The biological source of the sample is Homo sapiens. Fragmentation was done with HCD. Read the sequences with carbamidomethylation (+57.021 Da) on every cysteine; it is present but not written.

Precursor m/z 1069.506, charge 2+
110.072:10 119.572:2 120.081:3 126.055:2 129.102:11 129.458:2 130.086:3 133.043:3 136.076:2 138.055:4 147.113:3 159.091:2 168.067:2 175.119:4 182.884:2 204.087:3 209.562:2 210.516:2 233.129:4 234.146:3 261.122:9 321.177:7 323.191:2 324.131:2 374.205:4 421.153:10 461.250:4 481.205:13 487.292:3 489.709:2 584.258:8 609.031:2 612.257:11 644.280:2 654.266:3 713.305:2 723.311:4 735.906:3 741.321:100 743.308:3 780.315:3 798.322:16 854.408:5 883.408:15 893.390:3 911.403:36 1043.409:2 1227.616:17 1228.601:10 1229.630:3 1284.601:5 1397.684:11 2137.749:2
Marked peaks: {"147.113": "y1+", "234.146": "y2+", "321.177": "y3+", "481.205": "y4+", "644.280": "y5+", "741.321": "y6+", "854.408": "y7+", "1227.616": "y10+", "612.257": "b6+", "798.322": "b8+", "911.403": "b9+", "1284.601": "b12+", "1397.684": "b13+", "129.102": "y1-H2O+", "130.086": "y1-NH3+", "723.311": "y6-H2O+", "780.315": "b8-H2O+", "893.390": "b9-H2O+", "584.258": "a6+", "883.408": "a9+", "233.129": "PY-CO internal", "261.122": "PY internal", "324.131": "GHE internal", "374.205": "IPY internal", "421.153": "PYC internal", "487.292": "IPYL internal", "110.072": "imm. H", "133.043": "imm. C(cam)", "136.076": "imm. Y"}
Best candidate: ASVCGHEGIPYLIPYCSSK [99%]
PTMs: only the fixed ones | Molecular formula: C94H144N24O29S2 | Monoisotopic mass: 2136.9972 Da | Share of listed intensity explained: 82% | From protein: 17-beta-hydroxysteroid dehydrogenase 13 (HSD17B13, Q7Z5P4) | Position in protein: 171-189 | Organism: Homo sapiens | Stretches of unproven order: A1-H6, E7-G8, P10-L12